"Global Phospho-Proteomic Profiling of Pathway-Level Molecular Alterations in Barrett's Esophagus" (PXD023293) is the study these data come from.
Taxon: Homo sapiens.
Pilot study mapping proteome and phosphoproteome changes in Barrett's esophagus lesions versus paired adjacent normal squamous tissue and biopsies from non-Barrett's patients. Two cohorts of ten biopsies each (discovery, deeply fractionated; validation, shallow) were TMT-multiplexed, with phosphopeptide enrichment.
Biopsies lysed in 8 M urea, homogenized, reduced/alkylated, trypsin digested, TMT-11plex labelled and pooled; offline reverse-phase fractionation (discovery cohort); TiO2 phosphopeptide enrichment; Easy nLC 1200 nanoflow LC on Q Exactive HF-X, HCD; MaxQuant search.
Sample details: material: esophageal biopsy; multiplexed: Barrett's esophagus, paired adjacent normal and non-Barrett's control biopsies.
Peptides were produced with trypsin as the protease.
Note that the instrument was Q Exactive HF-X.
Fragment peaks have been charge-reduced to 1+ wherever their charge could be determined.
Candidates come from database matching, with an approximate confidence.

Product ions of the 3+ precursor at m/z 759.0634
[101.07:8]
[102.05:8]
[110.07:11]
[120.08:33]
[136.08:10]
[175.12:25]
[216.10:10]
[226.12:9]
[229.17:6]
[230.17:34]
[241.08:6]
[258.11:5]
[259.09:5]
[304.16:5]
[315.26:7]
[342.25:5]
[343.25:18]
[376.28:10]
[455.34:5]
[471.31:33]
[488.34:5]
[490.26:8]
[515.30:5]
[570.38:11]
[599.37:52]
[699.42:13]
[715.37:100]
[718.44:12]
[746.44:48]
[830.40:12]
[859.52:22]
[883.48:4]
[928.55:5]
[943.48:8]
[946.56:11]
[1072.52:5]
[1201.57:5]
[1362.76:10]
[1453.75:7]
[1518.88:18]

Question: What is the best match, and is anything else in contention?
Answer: [+229.1629]-IQQFLSQEELDPQSVER [near certain, 99%]

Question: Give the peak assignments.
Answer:
715.37 → y_6
599.37 → b_3
746.44 → b_4
230.17 → cleaved tag
471.31 → b_2
120.08 → imm. F
175.12 → y_1
859.52 → b_5
343.25 → b_1
830.40 → y_7
718.44 → a_4
946.56 → b_6
216.10 → int. SQ
226.12 → int. PQ
101.07 → imm. Q
490.26 → y_4
102.05 → imm. E
943.48 → y_8
315.26 → a_1
241.08 → int. EE-H2O
928.55 → b_6-H2O
1201.57 → y_10
1072.52 → y_9
304.16 → y_2
258.11 → int. QE
259.09 → int. EE

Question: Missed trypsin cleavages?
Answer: Missed sites: 0.

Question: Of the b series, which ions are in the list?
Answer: b1, b2, b3, b4, b5 and b6.

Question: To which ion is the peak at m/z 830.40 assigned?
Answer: The signal at m/z 830.40 corresponds to y_7, namely the last 7 residues (DPQSVER), charge 1+.

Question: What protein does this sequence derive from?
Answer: ATP-binding cassette sub-family C member 3 (ABCC3, O15438), residues 602 to 618.